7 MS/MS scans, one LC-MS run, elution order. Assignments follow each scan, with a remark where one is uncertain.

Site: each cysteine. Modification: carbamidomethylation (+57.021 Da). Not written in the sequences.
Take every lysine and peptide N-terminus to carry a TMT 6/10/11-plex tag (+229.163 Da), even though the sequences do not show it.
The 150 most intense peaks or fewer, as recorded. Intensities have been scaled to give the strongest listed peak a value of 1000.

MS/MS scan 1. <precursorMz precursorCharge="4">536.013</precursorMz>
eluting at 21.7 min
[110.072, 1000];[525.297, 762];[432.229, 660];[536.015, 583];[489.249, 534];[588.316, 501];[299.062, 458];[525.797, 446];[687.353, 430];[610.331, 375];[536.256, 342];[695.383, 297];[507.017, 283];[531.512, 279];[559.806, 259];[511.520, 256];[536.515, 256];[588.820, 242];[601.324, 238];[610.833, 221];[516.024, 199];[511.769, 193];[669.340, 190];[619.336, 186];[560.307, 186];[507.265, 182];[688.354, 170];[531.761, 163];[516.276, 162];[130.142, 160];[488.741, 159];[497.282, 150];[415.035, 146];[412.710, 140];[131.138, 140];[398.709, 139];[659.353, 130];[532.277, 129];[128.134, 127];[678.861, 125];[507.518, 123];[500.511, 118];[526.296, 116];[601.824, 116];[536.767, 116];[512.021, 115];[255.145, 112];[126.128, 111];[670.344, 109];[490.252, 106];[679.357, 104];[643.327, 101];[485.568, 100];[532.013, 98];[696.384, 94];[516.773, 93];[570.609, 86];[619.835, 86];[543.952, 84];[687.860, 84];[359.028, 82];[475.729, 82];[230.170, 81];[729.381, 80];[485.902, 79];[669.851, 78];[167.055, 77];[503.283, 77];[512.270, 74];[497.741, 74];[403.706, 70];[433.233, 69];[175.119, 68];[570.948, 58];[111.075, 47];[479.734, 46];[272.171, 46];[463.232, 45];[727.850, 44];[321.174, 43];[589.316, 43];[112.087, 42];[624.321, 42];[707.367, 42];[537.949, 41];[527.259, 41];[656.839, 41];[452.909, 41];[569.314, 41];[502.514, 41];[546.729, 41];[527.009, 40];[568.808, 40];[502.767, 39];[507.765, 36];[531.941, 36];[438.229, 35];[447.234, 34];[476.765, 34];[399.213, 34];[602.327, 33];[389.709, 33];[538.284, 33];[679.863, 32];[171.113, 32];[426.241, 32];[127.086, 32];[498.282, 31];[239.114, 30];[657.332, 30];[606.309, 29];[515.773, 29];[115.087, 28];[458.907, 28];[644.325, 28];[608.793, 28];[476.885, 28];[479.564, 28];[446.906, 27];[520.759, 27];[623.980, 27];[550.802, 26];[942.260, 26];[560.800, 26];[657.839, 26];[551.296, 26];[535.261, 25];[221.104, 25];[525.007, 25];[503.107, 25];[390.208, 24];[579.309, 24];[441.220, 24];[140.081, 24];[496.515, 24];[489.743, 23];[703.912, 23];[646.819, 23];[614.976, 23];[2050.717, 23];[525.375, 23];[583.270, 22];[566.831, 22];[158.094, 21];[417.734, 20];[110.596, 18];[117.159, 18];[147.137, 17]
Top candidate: SNGPTHTS(ph)PTRPTPQPR with an M+1 precursor
Match probability: 85%
Runners-up: S(ph)N(deam)GPTHTSPTRPTPQPR (5%)
Formula: C84[13C]4H144N28[15N]O31P | Explained intensity: 39%
Marked peaks (top candidate): 110.072 immonium H; 111.075 immonium H isotope; 112.087 immonium R-NH3; 126.128 reporter ion; 128.134 reporter ion; 130.142 reporter ion; 131.138 reporter ion; 158.094 y1-NH3+; 175.119 y1+; 230.170 whole tag; 255.145 y2-NH3+; 272.171 y2+; 403.706 b6-NH3++; 417.734 y7-NH3++; 426.241 y7++; 476.765 y8++; 485.568 y12+++; 485.902 y12+++ isotope; 497.282 y4+; 498.282 y4+ isotope; 525.297 y9++; 525.797 y9++ isotope; 526.296 y9++ 2nd isotope; 531.512 parent-NH3++++; 531.761 parent-NH3++++ isotope; 532.013 parent-NH3++++ 2nd isotope; 559.806 y10-H3PO4++; 560.307 y10-H3PO4++ isotope; 570.609 y15+++; 570.948 y15+++ isotope; 608.793 y10++; 610.331 y11-H3PO4++; 610.833 y11-H3PO4++ isotope; 669.340 b5-NH3+; 670.344 b5-NH3+ isotope; 678.861 y12-H3PO4++; 679.357 y12-H3PO4++ isotope; 679.863 y12-H3PO4++ 2nd isotope; 695.383 y6+; 696.384 y6+ isotope; 727.850 y12++; 729.381 y13-H3PO4++

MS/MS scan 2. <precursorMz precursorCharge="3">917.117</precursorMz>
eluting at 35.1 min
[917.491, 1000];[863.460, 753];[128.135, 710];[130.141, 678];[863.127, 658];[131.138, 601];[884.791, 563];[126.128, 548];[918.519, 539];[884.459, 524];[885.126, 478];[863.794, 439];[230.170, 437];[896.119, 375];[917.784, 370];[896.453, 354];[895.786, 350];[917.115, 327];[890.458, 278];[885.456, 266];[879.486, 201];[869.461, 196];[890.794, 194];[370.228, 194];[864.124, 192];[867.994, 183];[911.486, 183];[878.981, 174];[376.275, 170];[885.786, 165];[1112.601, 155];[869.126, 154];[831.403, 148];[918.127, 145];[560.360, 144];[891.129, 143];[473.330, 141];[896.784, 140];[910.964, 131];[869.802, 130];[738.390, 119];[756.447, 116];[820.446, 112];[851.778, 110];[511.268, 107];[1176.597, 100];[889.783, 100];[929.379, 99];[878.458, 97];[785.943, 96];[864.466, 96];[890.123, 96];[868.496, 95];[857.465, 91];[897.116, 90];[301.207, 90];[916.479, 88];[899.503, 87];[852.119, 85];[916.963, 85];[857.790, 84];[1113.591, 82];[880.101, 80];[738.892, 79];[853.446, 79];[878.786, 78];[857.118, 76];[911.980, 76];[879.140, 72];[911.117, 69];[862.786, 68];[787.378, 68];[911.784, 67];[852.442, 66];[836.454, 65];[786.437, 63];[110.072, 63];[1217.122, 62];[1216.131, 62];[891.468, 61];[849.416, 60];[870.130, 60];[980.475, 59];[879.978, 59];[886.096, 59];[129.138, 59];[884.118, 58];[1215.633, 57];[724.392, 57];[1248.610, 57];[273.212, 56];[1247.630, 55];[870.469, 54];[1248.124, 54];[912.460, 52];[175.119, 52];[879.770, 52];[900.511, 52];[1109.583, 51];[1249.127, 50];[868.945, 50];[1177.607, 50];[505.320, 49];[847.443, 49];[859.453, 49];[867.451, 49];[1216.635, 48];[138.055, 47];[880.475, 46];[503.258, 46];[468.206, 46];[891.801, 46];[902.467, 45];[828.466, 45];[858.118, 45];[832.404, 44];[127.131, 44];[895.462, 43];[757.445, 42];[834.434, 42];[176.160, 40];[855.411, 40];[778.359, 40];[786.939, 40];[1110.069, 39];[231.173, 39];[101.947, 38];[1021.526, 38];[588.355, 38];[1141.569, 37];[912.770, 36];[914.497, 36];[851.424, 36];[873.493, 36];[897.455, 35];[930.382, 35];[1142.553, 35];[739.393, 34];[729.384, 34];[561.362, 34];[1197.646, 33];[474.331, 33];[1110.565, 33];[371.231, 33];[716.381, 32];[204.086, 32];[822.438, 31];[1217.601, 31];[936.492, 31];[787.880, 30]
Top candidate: AS(ph)GTTSN(deam)GETKPVCPAM(ox)EK
Match probability: 85%
Formula: C103[13C]12H193N25[15N]3O42PS2 | Explained intensity: 44%
Marked peaks: 126.128 reporter ion; 127.131 reporter ion; 128.135 reporter ion; 129.138 reporter ion; 130.141 reporter ion; 131.138 reporter ion; 230.170 whole tag; 231.173 whole tag isotope; 273.212 a1+; 301.207 b1+; 370.228 b2-H3PO4+; 371.231 b2-H3PO4+ isotope; 376.275 y1+; 468.206 b2+; 505.320 y2+; 588.355 y3-CH4SO+; 716.381 b6-H3PO4+; 738.390 b11-H3PO4++; 738.892 b11-H3PO4++ isotope; 739.393 b11-H3PO4++ 2nd isotope; 756.447 y5-CH4SO+; 757.445 y5-CH4SO+ isotope; 787.378 b11++; 787.880 b11++ isotope; 820.446 y5+; 831.403 b7-H3PO4+; 832.404 b7-H3PO4+ isotope; 836.454 b13-H3PO4++; 884.459 parent-H3PO4+++; 884.791 parent-H3PO4+++ isotope; 885.126 parent-H3PO4+++ 2nd isotope; 885.456 parent-H3PO4+++ 3rd isotope; 895.786 parent-CH4SO+++; 896.119 parent-CH4SO+++ isotope; 896.453 parent-CH4SO+++ 2nd isotope; 896.784 parent-CH4SO+++ 3rd isotope; 902.467 y12-NH3++; 911.117 parent-H2O+++; 916.479 y6-CH4SO+; 917.115 parent+++; 929.379 b7+; 930.382 b7+ isotope; 980.475 y6+; 1112.601 y8-CH4SO+; 1141.569 y17++; 1176.597 y8+; 1177.607 y8+ isotope

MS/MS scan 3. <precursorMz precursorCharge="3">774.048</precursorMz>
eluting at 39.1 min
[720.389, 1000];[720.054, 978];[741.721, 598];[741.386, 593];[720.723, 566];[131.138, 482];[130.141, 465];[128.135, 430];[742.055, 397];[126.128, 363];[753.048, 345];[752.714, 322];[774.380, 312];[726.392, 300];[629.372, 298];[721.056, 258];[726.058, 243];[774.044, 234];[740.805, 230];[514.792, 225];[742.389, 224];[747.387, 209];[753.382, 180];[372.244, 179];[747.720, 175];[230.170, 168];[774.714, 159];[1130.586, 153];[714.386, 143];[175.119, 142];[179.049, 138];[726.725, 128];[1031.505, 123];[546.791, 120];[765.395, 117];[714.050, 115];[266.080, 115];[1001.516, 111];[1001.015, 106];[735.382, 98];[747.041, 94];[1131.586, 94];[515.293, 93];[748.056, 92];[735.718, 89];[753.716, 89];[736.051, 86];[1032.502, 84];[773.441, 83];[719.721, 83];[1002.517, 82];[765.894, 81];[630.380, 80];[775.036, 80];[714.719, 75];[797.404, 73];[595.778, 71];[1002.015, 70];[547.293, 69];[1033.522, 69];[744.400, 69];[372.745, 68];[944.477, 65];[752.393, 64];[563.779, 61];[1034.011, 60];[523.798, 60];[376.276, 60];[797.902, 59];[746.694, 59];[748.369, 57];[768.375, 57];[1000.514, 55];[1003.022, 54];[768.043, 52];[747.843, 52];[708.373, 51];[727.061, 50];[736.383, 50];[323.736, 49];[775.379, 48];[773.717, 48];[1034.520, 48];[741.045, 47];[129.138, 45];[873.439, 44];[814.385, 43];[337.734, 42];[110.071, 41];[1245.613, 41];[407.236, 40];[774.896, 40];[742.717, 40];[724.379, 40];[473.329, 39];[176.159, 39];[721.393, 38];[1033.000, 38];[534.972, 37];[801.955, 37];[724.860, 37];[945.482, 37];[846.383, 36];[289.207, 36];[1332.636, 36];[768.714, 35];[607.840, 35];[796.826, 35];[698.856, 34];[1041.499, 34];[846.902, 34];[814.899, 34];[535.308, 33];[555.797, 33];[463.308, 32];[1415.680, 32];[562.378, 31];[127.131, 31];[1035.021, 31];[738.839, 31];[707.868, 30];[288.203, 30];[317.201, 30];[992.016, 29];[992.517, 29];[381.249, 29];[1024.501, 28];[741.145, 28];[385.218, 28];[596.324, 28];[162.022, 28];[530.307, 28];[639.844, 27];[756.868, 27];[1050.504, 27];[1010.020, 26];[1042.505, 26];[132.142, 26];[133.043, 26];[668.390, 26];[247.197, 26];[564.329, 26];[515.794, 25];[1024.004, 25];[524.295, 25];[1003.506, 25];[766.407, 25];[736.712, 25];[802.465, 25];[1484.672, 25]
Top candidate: SKS(ph)M(ox)SDVSAEDVQNLR
Match probability: 95%
Formula: C86[13C]8H161N24[15N]2O37PS | Explained intensity: 46% | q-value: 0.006 | Cleavage: one end was not made by the enzyme
Marked peaks: 126.128 reporter ion; 127.131 reporter ion; 128.135 reporter ion; 129.138 reporter ion; 130.141 reporter ion; 131.138 reporter ion; 132.142 reporter ion isotope; 175.119 y1+; 230.170 whole tag; 288.203 y2+; 289.207 a1+; 317.201 b1+; 337.734 b2++; 372.244 b3-H3PO4++; 372.745 b3-H3PO4++ isotope; 385.218 y3-NH3+; 530.307 y4+; 546.791 b6-H3PO4++; 547.293 b6-H3PO4++ isotope; 595.778 b6++; 596.324 b7-H3PO4++; 629.372 y5+; 630.380 y5+ isotope; 639.844 b8-H3PO4++; 741.386 parent-H3PO4+++; 741.721 parent-H3PO4+++ isotope; 742.055 parent-H3PO4+++ 2nd isotope; 742.389 parent-H3PO4+++ 3rd isotope; 744.400 y6+; 752.714 parent-CH4SO+++; 753.048 parent-CH4SO+++ isotope; 753.382 parent-CH4SO+++ 2nd isotope; 753.716 parent-CH4SO+++ 3rd isotope; 768.043 parent-H2O+++; 768.375 parent-H2O+++ isotope; 768.714 parent-H2O+++ 2nd isotope; 774.044 parent+++; 774.380 parent+++ isotope; 774.714 parent+++ 2nd isotope; 846.383 b11++; 873.439 y7+; 944.477 y8+; 945.482 y8+ isotope; 1031.505 y9+; 1032.502 y9+ isotope; 1130.586 y10+; 1131.586 y10+ isotope; 1245.613 y11+; 1332.636 y12+; 1415.680 y13-CH4SO+

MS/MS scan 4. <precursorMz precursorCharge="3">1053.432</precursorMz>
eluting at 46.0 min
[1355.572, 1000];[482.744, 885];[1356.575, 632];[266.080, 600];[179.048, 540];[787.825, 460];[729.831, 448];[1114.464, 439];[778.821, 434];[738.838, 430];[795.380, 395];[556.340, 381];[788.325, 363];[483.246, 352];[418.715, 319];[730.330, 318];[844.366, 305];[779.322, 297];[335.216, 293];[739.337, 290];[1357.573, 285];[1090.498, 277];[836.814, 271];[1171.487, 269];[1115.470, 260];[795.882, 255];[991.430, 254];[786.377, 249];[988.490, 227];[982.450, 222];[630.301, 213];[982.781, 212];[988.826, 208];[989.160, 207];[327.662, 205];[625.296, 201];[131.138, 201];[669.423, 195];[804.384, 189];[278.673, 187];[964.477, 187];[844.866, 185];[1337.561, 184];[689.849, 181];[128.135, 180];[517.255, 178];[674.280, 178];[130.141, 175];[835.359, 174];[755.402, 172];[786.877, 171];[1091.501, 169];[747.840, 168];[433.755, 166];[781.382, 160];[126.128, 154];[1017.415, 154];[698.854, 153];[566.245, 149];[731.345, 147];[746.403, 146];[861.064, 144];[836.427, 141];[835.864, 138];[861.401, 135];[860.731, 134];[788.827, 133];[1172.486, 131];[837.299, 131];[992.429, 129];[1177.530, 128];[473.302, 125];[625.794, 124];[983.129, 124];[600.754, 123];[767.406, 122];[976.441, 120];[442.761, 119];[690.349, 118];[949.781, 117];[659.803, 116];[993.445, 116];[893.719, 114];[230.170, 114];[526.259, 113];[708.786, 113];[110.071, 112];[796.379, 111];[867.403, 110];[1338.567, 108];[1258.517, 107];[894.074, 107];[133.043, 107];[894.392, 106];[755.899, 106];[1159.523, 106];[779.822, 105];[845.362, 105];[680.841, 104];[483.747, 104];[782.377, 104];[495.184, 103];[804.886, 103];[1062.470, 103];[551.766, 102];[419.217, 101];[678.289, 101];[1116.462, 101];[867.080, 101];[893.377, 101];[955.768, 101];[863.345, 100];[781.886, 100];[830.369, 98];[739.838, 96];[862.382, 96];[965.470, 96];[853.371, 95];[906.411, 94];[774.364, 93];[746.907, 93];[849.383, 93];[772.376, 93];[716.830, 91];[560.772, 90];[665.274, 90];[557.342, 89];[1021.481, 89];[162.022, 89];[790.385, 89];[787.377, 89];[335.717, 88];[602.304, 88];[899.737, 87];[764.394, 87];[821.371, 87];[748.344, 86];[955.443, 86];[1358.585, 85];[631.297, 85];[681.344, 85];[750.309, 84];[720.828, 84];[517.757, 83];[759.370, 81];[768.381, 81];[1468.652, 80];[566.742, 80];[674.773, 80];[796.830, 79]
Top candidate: SRT(ph)LS(ph)QS(ph)SESGTLPSGPPGHTMEVSC
Match probability: 30%
Runners-up: SRT(ph)LS(ph)QSS(ph)ESGTLPSGPPGHTMEVSC (30%); S(ph)RTLS(ph)QS(ph)SESGTLPSGPPGHTMEVSC (15%); S(ph)RTLS(ph)QSS(ph)ESGTLPSGPPGHTMEVSC (15%)
Localization is not certain.
Marked peaks (top candidate): 110.071 immonium H; 126.128 reporter ion; 128.135 reporter ion; 130.141 reporter ion; 131.138 reporter ion; 133.043 immonium C(cam); 179.048 y1+; 230.170 whole tag; 266.080 y2+; 278.673 b3-H3PO4++; 327.662 b3++; 335.216 b4-H3PO4++; 335.717 b4-H3PO4++ isotope; 418.715 b5-H3PO4++; 419.217 b5-H3PO4++ isotope; 473.302 b2+; 482.744 b6-H3PO4++; 483.246 b6-H3PO4++ isotope; 483.747 b6-H3PO4++ 2nd isotope; 556.340 b3-H3PO4+; 557.342 b3-H3PO4+ isotope; 566.245 b7-H3PO4++; 566.742 b7-H3PO4++ isotope; 669.423 b4-H3PO4+; 674.280 b9-H3PO4++; 678.289 y13++; 767.406 b4+; 796.830 b12-H3PO4++; 836.427 b5-H3PO4+; 836.814 b12-H2O++; 837.299 b12-NH3++; 853.371 b13-H3PO4++; 863.345 y7+; 964.477 b6-H3PO4+; 1017.415 y9+; 1114.464 y10+; 1115.470 y10+ isotope; 1171.487 y11+; 1172.486 y11+ isotope; 1258.517 y12+; 1337.561 y13-H2O+; 1338.567 y13-H2O+ isotope; 1355.572 y13+; 1356.575 y13+ isotope; 1357.573 y13+ 2nd isotope; 1358.585 y13+ 3rd isotope; 1468.652 y14+

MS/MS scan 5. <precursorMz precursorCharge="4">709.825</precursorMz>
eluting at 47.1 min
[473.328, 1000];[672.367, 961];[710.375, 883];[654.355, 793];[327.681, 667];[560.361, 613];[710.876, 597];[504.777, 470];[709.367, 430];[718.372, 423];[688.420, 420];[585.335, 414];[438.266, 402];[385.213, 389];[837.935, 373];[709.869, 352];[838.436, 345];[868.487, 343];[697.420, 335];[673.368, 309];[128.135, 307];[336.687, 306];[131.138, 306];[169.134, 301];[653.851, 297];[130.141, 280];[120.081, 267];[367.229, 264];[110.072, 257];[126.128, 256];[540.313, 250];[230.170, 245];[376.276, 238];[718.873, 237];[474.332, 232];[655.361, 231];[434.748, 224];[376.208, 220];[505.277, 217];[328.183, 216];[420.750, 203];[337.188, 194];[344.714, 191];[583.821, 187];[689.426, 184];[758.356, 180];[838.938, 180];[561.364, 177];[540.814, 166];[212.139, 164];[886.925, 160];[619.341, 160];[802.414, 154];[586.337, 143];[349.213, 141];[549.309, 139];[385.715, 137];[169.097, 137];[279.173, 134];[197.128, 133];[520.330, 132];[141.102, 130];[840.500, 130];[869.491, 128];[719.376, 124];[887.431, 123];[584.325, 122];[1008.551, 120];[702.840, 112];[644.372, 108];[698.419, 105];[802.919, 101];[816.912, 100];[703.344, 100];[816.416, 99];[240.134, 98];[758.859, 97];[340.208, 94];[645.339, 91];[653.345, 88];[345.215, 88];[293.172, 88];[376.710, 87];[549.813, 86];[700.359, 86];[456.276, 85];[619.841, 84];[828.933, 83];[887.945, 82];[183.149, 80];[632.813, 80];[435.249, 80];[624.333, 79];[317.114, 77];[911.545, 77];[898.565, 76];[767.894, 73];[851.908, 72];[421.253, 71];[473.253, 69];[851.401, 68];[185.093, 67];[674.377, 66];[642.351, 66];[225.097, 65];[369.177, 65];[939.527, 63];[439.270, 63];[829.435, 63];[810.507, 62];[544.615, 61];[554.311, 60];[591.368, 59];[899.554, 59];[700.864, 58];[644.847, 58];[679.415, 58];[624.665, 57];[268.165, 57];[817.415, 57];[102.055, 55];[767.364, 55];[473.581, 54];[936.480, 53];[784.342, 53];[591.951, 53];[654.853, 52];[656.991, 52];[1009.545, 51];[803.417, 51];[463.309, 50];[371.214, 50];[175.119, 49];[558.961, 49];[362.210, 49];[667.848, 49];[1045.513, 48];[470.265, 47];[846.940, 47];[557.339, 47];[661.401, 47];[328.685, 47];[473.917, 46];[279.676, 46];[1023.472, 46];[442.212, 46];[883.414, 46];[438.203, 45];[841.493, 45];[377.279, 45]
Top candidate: HAFSPVAS(ph)VES(ph)AS(ph)GETLHSPK
Match probability: 98%
Formula: C109[13C]8H187N28[15N]2O45P3 | Explained intensity: 59%
Marked peaks: 102.055 immonium E; 110.072 immonium H; 120.081 immonium F; 126.128 reporter ion; 128.135 reporter ion; 130.141 reporter ion; 131.138 reporter ion; 169.134 int(PV-CO); 185.093 int(SP); 197.128 int(PV); 225.097 int(HS); 230.170 whole tag; 268.165 int(PVA); 293.172 b3++; 327.681 b4-H2O++; 328.183 b4-H2O++ isotope; 328.685 b4-H2O++ 2nd isotope; 336.687 b4++; 337.188 b4++ isotope; 340.208 y4-H2O++; 349.213 y4++; 367.229 b1+; 376.208 b5-H2O++; 376.276 y1+; 376.710 b5-H2O++ isotope; 377.279 y1+ isotope; 385.213 b5++; 385.715 b5++ isotope; 434.748 b6++; 435.249 b6++ isotope; 438.266 b2+; 439.270 b2+ isotope; 456.276 y6++; 470.265 b7++; 473.328 y2+; 474.332 y2+ isotope; 504.777 b8-H3PO4++; 505.277 b8-H3PO4++ isotope; 549.309 y8++; 549.813 y8++ isotope; 554.311 b9-H3PO4++; 557.339 a3+; 560.361 y3+; 561.364 y3+ isotope; 583.821 y9-H3PO4++; 584.325 y9-H3PO4++ isotope; 585.335 b3+; 586.337 b3+ isotope; 619.341 y10-H3PO4++; 619.841 y10-H3PO4++ isotope; 632.813 y9++; 644.372 a4+; 654.355 b4-H2O+; 655.361 b4-H2O+ isotope; 672.367 b4+; 673.368 b4+ isotope; 674.377 b4+ 2nd isotope; 679.415 y4-H2O+; 697.420 y4+; 698.419 y4+ isotope; 702.840 y11-H3PO4++; 703.344 y11-H3PO4++ isotope; 767.364 y12-H3PO4++; 810.507 y5+; 868.487 b6+; 869.491 b6+ isotope; 911.545 y6+; 939.527 b7+; 1008.551 b8-H3PO4+

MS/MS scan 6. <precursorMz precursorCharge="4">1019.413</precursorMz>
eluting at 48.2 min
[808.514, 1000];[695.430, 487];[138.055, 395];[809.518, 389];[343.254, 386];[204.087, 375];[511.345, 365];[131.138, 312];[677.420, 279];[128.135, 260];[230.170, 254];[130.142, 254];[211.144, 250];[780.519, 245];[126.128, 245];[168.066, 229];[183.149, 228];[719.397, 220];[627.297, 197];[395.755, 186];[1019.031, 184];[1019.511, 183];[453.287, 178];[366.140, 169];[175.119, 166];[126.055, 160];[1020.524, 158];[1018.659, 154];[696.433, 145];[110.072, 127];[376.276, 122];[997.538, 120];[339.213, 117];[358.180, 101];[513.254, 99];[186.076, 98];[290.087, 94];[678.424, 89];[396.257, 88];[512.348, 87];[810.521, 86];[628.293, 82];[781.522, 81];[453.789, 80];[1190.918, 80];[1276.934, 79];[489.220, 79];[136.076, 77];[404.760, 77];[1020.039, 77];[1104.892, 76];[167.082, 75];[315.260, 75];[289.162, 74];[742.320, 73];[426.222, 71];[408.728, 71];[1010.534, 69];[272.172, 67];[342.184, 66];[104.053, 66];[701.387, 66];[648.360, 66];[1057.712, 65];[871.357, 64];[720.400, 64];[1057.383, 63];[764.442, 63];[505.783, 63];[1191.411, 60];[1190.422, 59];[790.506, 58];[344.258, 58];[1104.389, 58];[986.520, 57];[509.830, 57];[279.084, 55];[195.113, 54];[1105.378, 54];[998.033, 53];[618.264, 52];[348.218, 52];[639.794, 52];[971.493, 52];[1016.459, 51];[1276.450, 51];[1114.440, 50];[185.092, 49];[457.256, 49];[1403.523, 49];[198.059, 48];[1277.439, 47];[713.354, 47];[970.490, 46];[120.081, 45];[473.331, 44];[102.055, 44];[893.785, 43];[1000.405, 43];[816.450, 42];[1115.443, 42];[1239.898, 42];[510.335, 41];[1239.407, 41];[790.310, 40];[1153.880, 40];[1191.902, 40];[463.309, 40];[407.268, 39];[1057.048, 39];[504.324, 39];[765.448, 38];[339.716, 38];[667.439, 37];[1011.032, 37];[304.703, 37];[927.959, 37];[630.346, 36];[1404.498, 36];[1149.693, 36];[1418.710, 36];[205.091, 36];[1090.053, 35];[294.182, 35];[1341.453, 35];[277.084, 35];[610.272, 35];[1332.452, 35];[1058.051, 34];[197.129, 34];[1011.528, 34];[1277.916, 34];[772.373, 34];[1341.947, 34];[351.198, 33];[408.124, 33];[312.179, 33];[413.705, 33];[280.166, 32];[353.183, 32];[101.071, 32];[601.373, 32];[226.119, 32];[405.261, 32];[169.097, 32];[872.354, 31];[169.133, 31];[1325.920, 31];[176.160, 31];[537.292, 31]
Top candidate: LPAPSLPLMM(ox)EGNGN(deam)GHEHCS(ph)DCENEEDNSHNR with an M+1 precursor
Match probability: 85%
Formula: C156[13C]4H247N49[15N]O65PS4 | Explained intensity: 48%
Marked peaks: 102.055 immonium E; 104.053 immonium M; 110.072 immonium H; 126.128 reporter ion; 128.135 reporter ion; 130.142 reporter ion; 131.138 reporter ion; 175.119 y1+; 230.170 whole tag; 289.162 y2+; 315.260 a1+; 342.184 int(PLM); 343.254 b1+; 344.258 b1+ isotope; 353.183 int(PAPS); 408.124 int(MM(ox)E); 426.222 y3+; 489.220 int(PLMM(ox)); 511.345 b3+; 512.348 b3+ isotope; 513.254 y4+; 610.272 y5-NH3+; 618.264 int(PLMM(ox)E); 627.297 y5+; 667.439 a5+; 677.420 b5-H2O+; 678.424 b5-H2O+ isotope; 695.430 b5+; 696.433 b5+ isotope; 742.320 y6+; 780.519 a6+; 781.522 a6+ isotope; 790.506 b6-H2O+; 808.514 b6+; 809.518 b6+ isotope; 810.521 b6+ 2nd isotope; 871.357 y7+; 872.354 y7+ isotope; 1000.405 y8+; 1104.389 y18-H3PO4++; 1104.892 y18-H3PO4++ isotope; 1149.693 b9+; 1190.422 y20-H3PO4++; 1190.918 y20-H3PO4++ isotope; 1191.411 y20-H3PO4++ 2nd isotope; 1239.407 y20++; 1403.523 y11+

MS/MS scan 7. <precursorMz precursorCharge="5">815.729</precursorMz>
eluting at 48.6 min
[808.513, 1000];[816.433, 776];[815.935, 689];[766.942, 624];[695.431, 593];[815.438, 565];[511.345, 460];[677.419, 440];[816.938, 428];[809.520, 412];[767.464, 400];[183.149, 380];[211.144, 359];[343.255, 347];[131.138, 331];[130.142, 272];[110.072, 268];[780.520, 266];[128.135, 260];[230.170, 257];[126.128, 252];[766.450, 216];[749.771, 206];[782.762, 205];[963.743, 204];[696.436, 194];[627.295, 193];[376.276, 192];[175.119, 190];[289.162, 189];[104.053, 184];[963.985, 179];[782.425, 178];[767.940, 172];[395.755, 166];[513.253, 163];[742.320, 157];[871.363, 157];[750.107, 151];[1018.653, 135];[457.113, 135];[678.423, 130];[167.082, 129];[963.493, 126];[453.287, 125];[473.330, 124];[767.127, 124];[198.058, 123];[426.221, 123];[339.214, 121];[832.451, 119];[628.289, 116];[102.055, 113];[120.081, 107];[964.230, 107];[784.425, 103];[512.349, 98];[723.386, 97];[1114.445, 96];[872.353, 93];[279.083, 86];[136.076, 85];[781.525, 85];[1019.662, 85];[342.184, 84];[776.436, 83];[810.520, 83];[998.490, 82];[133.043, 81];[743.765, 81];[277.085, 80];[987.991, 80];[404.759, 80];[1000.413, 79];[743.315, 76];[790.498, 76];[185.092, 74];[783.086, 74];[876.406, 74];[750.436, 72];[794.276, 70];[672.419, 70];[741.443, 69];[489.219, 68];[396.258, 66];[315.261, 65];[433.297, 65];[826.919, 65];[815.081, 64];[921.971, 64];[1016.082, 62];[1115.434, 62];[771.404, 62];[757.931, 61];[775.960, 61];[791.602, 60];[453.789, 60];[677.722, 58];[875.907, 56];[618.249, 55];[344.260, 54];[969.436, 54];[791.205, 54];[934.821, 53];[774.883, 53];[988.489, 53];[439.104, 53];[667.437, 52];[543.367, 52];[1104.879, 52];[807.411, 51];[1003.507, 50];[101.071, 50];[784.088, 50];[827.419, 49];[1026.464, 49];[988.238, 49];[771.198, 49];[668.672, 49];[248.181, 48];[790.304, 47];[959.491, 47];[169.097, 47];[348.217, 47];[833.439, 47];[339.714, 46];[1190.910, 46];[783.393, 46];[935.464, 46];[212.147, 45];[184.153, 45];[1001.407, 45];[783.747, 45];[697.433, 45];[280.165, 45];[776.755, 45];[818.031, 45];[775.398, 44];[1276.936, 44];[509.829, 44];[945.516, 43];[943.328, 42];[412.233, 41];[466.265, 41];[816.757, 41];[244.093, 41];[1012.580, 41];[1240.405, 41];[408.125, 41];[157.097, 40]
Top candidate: LPAPSLPLMM(ox)EGNGN(deam)GHEHCS(ph)DCENEEDNSHNR with an M+1 precursor
Match probability: 35%
Runners-up: LPAPSLPLMM(ox)EGN(deam)GNGHEHCS(ph)DCENEEDNSHNR with an M+1 precursor (30%); LPAPSLPLMM(ox)EGNGNGHEHCS(ph)DCEN(deam)EEDNSHNR with an M+1 precursor (10%); LPAPSLPLMM(ox)EGNGNGHEHCS(ph)DCENEEDNSHNR with an M+2 precursor (5%)
A deamidated peptide is hard to tell from a heavier isotope of the unmodified one.
Marked peaks (top candidate): 102.055 immonium E; 104.053 immonium M; 110.072 immonium H; 126.128 reporter ion; 128.135 reporter ion; 130.142 reporter ion; 131.138 reporter ion; 133.043 immonium C(cam); 175.119 y1+; 230.170 whole tag; 289.162 y2+; 315.261 a1+; 342.184 int(PLM); 343.255 b1+; 344.260 b1+ isotope; 408.125 int(MM(ox)E); 426.221 y3+; 466.265 int(PAPSL); 489.219 int(PLMM(ox)); 511.345 b3+; 512.349 b3+ isotope; 513.253 y4+; 627.295 y5+; 667.437 a5+; 677.419 b5-H2O+; 678.423 b5-H2O+ isotope; 695.431 b5+; 696.436 b5+ isotope; 697.433 b5+ 2nd isotope; 742.320 y6+; 780.520 a6+; 781.525 a6+ isotope; 790.498 b6-H2O+; 808.513 b6+; 809.520 b6+ isotope; 810.520 b6+ 2nd isotope; 871.363 y7+; 1000.413 y8+; 1018.653 b8+; 1019.662 b8+ isotope; 1114.445 y9+

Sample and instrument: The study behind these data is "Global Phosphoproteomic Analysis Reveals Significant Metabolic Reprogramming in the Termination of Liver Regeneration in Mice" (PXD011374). Sample species: Mus musculus. The sample: material: liver; extract: phosphopeptides (IMAC enrichment). enzyme=trypsin. The spectra come from Q Exactive Plus, and fragmentation was by HCD.